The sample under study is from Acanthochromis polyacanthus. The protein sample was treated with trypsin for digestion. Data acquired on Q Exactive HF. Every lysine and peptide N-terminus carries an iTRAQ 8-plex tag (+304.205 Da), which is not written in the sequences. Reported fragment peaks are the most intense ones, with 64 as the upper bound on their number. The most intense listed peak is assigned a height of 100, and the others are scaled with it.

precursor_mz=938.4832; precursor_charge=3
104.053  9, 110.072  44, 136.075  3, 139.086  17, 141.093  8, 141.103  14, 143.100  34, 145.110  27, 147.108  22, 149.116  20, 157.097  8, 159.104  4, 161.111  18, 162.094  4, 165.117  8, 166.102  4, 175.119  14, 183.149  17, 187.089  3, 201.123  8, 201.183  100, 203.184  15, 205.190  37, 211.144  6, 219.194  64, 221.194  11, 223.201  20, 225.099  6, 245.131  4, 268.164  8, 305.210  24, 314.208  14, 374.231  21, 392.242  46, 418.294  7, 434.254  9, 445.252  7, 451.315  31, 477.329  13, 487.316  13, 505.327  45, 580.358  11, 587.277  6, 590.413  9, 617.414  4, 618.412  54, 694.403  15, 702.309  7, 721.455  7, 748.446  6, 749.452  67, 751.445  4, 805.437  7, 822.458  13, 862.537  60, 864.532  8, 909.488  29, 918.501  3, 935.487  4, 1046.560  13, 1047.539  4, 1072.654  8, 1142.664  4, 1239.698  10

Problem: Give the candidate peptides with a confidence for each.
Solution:
- SIIMLPIGGFDDGM[Oxidation]HSQNEK 99%

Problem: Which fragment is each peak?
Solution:
451.315 y1
580.358 y2
694.403 y3
822.458 y4
909.488 y5
1046.560 y6
392.242 b1
505.327 b2
618.412 b3
749.452 b4
862.537 b5
1072.654 b7
805.437 y4-NH3
487.316 b2-H2O
477.329 a2
590.413 a3
721.455 a4
183.149 internal LP-CO
211.144 internal LP
225.099 internal HS
245.131 internal IM
268.164 internal PIG
587.277 internal PIGGFD
104.053 immonium M
110.072 immonium H
305.210 whole tag

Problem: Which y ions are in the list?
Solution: y1, y2, y3, y4, y5 and y6.